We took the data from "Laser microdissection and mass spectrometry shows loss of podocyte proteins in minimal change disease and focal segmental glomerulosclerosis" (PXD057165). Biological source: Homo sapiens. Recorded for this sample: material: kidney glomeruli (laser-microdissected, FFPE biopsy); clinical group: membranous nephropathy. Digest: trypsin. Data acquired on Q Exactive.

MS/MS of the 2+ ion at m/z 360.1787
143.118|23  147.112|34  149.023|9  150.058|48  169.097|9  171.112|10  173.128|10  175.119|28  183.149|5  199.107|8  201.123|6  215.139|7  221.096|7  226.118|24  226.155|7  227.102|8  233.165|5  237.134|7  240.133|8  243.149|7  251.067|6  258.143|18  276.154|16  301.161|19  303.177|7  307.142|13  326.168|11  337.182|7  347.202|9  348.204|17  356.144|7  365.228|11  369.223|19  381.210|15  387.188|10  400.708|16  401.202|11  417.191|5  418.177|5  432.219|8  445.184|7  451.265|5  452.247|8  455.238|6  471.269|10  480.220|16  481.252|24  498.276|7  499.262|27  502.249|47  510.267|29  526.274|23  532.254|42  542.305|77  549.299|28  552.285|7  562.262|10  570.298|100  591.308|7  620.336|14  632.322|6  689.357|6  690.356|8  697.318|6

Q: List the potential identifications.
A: SGRPTAM
Confidence in the match: 90%

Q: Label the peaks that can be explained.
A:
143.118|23[?]  147.112|34[?]  149.023|9[?]  150.058|48[y1]  169.097|9[?]  171.112|10[?]  173.128|10[?]  175.119|28[?]  183.149|5[?]  199.107|8[?]  201.123|6[?]  215.139|7[?]  221.096|7[y2]  226.118|24[?]  226.155|7[?]  227.102|8[?]  233.165|5[?]  237.134|7[?]  240.133|8[?]  243.149|7[?]  251.067|6[?]  258.143|18[?]  276.154|16[?]  301.161|19[b3]  303.177|7[?]  307.142|13[?]  326.168|11[?]  337.182|7[?]  347.202|9[?]  348.204|17[?]  356.144|7[?]  365.228|11[?]  369.223|19[?]  381.210|15[?]  387.188|10[?]  400.708|16[?]  401.202|11[?]  417.191|5[?]  418.177|5[?]  432.219|8[?]  445.184|7[?]  451.265|5[?]  452.247|8[?]  455.238|6[?]  471.269|10[a5]  480.220|16[?]  481.252|24[b5-H2O]  498.276|7[?]  499.262|27[b5]  502.249|47[?]  510.267|29[?]  526.274|23[?]  532.254|42[?]  542.305|77[a6]  549.299|28[?]  552.285|7[b6-H2O]  562.262|10[?]  570.298|100[b6]  591.308|7[?]  620.336|14[?]  632.322|6[y6]  689.357|6[?]  690.356|8[?]  697.318|6[?]

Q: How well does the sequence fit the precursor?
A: Error -0.5 ppm vs. calculated m/z 360.1789.

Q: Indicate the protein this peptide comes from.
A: LIM domain only protein 7 (LMO7, Q8WWI1), residues 1677 to 1683.

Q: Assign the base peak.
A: The annotation at m/z 570.298 is b6, which stands for the first 6 residues (SGRPTA), charge 1+.